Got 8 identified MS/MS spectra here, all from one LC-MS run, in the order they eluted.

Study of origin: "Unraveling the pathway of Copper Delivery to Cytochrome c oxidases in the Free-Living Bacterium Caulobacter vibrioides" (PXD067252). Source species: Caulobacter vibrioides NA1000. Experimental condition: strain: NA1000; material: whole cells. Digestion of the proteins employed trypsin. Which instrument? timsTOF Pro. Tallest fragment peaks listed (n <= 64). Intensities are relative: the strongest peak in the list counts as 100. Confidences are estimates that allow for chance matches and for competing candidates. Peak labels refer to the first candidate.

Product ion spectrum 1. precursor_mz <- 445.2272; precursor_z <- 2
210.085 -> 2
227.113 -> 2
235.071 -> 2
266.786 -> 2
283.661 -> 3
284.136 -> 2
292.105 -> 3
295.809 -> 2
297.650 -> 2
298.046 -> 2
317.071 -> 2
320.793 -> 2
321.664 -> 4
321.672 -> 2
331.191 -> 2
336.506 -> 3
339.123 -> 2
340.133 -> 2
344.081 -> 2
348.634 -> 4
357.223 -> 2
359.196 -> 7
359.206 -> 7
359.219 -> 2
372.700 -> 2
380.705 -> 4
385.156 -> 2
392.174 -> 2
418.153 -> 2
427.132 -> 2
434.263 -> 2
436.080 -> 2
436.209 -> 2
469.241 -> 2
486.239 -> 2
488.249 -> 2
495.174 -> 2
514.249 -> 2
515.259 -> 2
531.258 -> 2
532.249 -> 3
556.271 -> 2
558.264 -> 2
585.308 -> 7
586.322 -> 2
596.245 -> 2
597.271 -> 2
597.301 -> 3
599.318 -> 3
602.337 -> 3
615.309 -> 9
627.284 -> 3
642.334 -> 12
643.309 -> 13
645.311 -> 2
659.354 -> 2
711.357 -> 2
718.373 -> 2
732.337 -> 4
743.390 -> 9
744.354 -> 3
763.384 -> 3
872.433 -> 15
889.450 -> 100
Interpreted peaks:
321.672  y6-NH3(2+)
359.206  y3
380.705  y7(2+)
531.258  b5
585.308  y5-NH3
602.337  y5
642.334  y6-NH3
659.354  y6
743.390  y7-NH3
889.450  prec
Possible identities:
1) ETGSRPSR (0.99)
Modified residues: none
Neutral mass: 888.440 Da
Order not shown by the fragments: S4-R5, P6-R8

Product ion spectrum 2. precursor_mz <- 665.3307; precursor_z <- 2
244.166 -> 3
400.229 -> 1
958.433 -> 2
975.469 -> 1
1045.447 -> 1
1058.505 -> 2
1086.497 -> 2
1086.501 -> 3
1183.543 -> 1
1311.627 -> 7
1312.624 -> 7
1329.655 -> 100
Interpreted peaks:
244.166  y2
400.229  b3
958.433  b7
1045.447  y8
1086.497  b8
1183.543  b9
1329.655  prec
Possible identities:
1) KRDEEWNQPK (0.90)
Modified residues: none
Neutral mass: 1328.647 Da
Order not shown by the fragments: K1-R2, E4-N7

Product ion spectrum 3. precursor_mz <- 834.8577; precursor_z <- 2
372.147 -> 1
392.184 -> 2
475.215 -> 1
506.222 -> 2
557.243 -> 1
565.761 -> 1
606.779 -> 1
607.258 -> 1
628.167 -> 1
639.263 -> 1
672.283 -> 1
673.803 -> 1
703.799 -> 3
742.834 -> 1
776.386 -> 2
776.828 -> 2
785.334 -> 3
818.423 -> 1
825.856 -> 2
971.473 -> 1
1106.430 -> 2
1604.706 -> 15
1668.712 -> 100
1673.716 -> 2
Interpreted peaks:
392.184  b3
557.243  y10-NH3(2+)
565.761  y10(2+)
639.263  y11(2+)
703.799  y12(2+)
776.386  y7
776.828  y13-NH3(2+)
785.334  y13(2+)
825.856  prec-H2O(2+)
1106.430  b9
1668.712  prec
Possible identities:
1) VYEM(ox)C(cam)GHNVSETAR (0.90)
Modified residues: oxidation on M4 and carbamidomethylation on C5
Neutral mass: 1667.701 Da
Order not shown by the fragments: C5-H7, N8-V9, S10-R14

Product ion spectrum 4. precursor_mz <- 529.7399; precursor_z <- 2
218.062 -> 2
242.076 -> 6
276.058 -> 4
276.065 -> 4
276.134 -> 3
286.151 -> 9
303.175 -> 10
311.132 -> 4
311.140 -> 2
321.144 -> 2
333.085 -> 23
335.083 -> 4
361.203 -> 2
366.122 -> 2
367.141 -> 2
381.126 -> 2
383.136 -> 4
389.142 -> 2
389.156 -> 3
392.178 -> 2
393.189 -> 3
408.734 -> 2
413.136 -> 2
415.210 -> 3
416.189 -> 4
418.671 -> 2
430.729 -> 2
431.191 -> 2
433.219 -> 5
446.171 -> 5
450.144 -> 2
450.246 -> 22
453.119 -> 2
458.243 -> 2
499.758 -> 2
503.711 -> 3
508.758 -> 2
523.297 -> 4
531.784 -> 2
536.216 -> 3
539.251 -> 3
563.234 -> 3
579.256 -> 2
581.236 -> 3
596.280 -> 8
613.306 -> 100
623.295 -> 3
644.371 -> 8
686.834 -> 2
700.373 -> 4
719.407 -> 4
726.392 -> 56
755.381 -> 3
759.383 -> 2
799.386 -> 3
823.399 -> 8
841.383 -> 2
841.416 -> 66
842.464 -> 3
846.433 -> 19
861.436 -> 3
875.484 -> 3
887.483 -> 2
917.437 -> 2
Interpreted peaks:
218.062  b2
276.065  internal C(cam)D
276.134  internal FQ
286.151  y2-NH3
303.175  y2
311.140  internal YF
333.085  b3
392.178  internal DLY
433.219  y3-NH3
446.171  b4
450.246  y3
539.251  internal DLYF
596.280  y4-NH3
613.306  y4
726.392  y5
823.399  y6-H2O
841.416  y6
Possible identities:
1) GC(cam)DLYFQR (0.99)
Modified residues: carbamidomethylation on C2
Neutral mass: 1057.465 Da
Order not shown by the fragments: G1-C2, Q7-R8

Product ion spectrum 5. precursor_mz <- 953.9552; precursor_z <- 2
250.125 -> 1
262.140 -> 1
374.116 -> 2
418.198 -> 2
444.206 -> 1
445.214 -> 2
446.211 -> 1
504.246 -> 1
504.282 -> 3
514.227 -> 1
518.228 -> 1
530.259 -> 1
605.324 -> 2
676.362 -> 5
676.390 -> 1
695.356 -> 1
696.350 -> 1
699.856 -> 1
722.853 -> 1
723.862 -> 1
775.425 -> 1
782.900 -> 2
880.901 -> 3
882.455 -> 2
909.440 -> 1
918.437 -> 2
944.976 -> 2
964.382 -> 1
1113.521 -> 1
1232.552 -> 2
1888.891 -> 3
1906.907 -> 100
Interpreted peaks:
262.140  y2
445.214  b4
504.282  y4
514.227  b5-H2O
605.324  y5
676.362  y6
722.853  y13-H2O(2+)
775.425  y7
880.901  b16(2+)
909.440  y16-H2O(2+)
918.437  y16(2+)
1906.907  prec
Possible identities:
1) APFESGVC(cam)FHVATNKDK (0.90)
Modified residues: carbamidomethylation on C8
Neutral mass: 1905.896 Da
Order not shown by the fragments: P2-E4, S5-H10, N14-K15

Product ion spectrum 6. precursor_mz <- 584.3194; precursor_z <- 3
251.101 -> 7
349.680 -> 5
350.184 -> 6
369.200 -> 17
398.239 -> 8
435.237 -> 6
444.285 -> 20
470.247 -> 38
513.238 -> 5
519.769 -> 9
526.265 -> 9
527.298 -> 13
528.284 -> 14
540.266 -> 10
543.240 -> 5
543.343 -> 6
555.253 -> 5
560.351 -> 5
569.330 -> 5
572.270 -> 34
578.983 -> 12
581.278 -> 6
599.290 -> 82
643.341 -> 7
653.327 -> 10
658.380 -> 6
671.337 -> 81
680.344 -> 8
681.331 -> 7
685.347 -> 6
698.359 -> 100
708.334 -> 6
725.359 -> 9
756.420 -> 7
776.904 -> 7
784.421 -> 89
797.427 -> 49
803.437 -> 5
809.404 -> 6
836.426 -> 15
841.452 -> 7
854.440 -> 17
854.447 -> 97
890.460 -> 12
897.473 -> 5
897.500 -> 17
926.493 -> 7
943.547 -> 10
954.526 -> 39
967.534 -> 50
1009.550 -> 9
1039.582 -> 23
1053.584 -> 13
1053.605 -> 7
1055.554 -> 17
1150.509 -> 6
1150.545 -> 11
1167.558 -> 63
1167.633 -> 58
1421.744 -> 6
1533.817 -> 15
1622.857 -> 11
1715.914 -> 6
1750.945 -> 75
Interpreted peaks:
349.680  y6(2+)
369.200  y3
470.247  y4
527.298  b11(2+)
572.270  b6
581.278  y5-H2O
599.290  y5
643.341  a7
653.327  b7-H2O
671.337  b7
680.344  y6-H2O
681.331  y6-NH3
698.359  y6
756.420  a8
784.421  b8
797.427  y7
854.447  y8
897.500  b9
954.526  b10
967.534  y9
1053.584  b11
1533.817  y15-H2O
1622.857  y16
1750.945  prec
Possible identities:
1) KAEGADVLIGVVETHGR (0.99)
Modified residues: none
Neutral mass: 1749.936 Da
Order not shown by the fragments: A2-D6, H15-R17

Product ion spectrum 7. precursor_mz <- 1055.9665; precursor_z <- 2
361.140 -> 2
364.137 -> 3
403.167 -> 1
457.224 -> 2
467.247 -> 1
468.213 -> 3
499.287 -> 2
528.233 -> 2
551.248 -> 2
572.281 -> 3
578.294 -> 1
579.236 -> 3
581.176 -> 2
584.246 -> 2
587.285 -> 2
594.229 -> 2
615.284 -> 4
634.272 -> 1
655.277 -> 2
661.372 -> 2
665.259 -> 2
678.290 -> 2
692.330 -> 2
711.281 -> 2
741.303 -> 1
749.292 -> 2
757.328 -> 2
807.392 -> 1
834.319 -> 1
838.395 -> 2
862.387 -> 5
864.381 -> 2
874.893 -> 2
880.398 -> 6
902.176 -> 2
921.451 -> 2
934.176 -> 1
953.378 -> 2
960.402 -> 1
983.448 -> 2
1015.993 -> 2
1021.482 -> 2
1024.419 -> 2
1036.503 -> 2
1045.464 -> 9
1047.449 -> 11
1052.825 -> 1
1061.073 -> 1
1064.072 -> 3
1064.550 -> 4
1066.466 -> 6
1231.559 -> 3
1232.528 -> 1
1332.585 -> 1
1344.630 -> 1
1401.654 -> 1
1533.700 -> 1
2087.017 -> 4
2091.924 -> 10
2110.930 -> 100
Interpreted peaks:
551.248  a5
579.236  b5
692.330  y12-H2O(2+)
749.292  b7-H2O
862.387  b8-H2O
880.398  b8
960.402  b17-NH3(2+)
1045.464  y9
1047.449  prec-NH3(2+)
1066.466  b9
1231.559  y10
1344.630  y11
1401.654  y12
2110.930  prec
Possible identities:
1) AEYSQMGLWPGEAHYTDR (0.90)
Modified residues: none
Neutral mass: 2109.918 Da
Order not shown by the fragments: A1-Q5, P10-R18

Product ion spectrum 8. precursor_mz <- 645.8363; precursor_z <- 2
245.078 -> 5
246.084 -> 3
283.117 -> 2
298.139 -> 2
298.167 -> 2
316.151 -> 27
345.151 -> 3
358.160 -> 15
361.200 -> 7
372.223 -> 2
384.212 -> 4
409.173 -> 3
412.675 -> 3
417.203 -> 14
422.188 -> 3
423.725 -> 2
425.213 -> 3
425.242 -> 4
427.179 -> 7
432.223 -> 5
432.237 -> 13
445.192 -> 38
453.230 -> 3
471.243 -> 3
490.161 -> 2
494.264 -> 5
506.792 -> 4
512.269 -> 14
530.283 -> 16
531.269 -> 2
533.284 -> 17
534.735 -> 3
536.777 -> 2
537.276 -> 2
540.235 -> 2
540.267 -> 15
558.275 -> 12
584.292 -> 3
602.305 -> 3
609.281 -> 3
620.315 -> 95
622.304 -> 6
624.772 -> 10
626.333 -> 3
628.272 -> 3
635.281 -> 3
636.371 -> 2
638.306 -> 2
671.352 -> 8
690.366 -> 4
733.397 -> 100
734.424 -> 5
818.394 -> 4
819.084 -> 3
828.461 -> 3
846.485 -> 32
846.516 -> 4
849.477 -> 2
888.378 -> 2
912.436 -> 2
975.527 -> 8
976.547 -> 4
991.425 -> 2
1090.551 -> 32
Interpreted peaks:
245.078  internal DE
298.139  b3-H2O
316.151  b3
358.160  internal LDE
361.200  y2
427.179  b4-H2O
432.237  y3
445.192  b4
471.243  internal LDEI
530.283  a5
533.284  y4
536.777  y9-H2O(2+)
537.276  y9-H2O(2+) iso1
540.267  b5-H2O
558.275  b5
602.305  y5-H2O
620.315  y5
671.352  b6
733.397  y6
846.485  y7
975.527  y8
1090.551  y9
Possible identities:
1) SLDEILSTAWR (0.99)
Modified residues: none
Neutral mass: 1289.658 Da
Order not shown by the fragments: S1-L2, W10-R11